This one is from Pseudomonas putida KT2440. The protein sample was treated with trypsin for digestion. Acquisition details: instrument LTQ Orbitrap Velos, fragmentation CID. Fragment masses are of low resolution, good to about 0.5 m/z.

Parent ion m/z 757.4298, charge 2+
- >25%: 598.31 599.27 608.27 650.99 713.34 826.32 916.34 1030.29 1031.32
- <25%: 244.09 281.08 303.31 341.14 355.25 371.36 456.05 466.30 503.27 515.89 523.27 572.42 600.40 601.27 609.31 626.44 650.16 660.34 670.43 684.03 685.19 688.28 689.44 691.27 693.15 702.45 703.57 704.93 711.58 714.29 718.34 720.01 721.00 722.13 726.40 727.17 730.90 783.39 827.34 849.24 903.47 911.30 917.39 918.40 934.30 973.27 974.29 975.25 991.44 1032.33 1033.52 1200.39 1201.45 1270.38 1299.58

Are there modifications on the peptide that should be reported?
No, there is none to report.

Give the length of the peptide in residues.
14 amino acid residues.

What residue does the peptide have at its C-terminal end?
K, lysine.

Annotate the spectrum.
244.09 [y2 +PK]; 598.31 [y5 +PEK]; 713.34 [y6 +D]; 826.32 [y7 +L]; 973.27 [y8 +F]; 1030.29 [y9 +G]; 515.89 [y9++]; 572.42 [y10++ +I]; 1200.39 [y11 +G]; 1299.58 [y12 +V]; 688.28 [b7]; 916.34 [b9 +LD]; 1270.38 [b12 +PEK]; 466.30 [b5-H2O]; 523.27 [b6-H2O]; 783.39 [b8-H2O]; 599.27 [y5 M+1]; 827.34 [y7 M+1]; 974.29 [y8 M+1]; 1031.32 [y9 M+1]; 1201.45 [y11 M+1]

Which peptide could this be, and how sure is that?
1) TLVGIGFLDPEKPK: 0.99